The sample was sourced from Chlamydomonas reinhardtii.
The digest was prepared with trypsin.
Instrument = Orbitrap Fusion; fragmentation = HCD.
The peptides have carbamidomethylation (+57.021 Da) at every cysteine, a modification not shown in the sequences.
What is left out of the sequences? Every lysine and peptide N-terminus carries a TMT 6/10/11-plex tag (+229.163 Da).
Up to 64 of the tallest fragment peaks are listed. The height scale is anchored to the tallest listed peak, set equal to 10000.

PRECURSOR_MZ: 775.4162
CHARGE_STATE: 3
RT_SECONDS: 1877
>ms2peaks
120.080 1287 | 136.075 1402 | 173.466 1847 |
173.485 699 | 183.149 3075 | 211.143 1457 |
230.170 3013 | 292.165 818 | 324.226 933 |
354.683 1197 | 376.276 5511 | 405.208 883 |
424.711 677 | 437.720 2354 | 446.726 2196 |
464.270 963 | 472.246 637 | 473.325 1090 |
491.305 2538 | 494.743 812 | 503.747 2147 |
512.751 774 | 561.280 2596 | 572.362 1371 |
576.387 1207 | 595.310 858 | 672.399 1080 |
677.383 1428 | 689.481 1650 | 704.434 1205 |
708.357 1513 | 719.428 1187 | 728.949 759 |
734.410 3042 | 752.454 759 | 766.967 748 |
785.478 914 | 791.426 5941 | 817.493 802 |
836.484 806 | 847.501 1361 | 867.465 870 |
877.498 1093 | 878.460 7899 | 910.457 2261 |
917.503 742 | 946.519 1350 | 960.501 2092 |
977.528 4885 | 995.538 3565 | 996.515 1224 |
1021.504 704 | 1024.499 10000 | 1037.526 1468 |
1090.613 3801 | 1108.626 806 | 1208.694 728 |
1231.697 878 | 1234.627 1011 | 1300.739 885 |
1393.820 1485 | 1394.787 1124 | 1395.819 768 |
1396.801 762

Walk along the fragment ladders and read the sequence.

With m/z 775.4162 and charge 3+, the precursor has a neutral mass of 2323.227 Da.

y series, read from the C-terminus, starting from water plus a proton (19.018):
y1 376.276: +357.258 = K(+229.16)
y2 491.305: +115.029 = D
y3 677.383: +186.078 = W
y4 734.410: +57.027 = G
y5 791.426: +57.016 = G
y6 878.460: +87.034 = S
y7 977.528: +99.068 = V
y8 1090.613: +113.085 = L/I
y10 1300.739: +210.126 = a gap that could be L/I + P
Subtracting the last y ion from MH+: 1023.50 = residues left unassigned

Beginning at a proton (1.007), read the b ions from the N-terminus:
b2 464.270: +463.263 = a gap that could be A + Y, or F + S, or H + P, after taking off the terminal +229.16
b4 708.357: +244.087 = a gap that could be D + E, or M(+15.99) + P
b6 910.457: +202.100 = tentatively T + T
b7 1024.499: +114.042 = N
b9 1234.627: +210.128 = a gap that could be L/I + P

Together the steps give [463.263 Da][244.087 Da][202.100 Da]N[210.128 Da]LVSGGWDK, with each open stretch written as its mass. L is written for L/I.

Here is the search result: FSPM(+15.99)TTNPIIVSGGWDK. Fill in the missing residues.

(+229.16)-FS accounts for the 463.263 gap (calc. 463.263).
PM(+15.99) accounts for the 244.087 gap (calc. 244.088).
TT accounts for the 202.100 gap (calc. 202.095).
PI accounts for the 210.128 gap (calc. 210.137).
The peptide's calculated mass is 2323.229 Da.

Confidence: 0.99
Ions assigned: b7 at 1024.499; y6 at 878.460; y5 at 791.426; y1 at 376.276; y7 at 977.528; y8 at 1090.613; PI-CO internal at 183.149; y4 at 734.410; tag ion at 230.170; y2 at 491.305; b6 at 910.457; y7-NH3 at 960.501; b4 at 708.357; PI internal at 211.143; y3 at 677.383; immonium F at 120.080; b9 at 1234.627; b2 at 464.270; y10 at 1300.739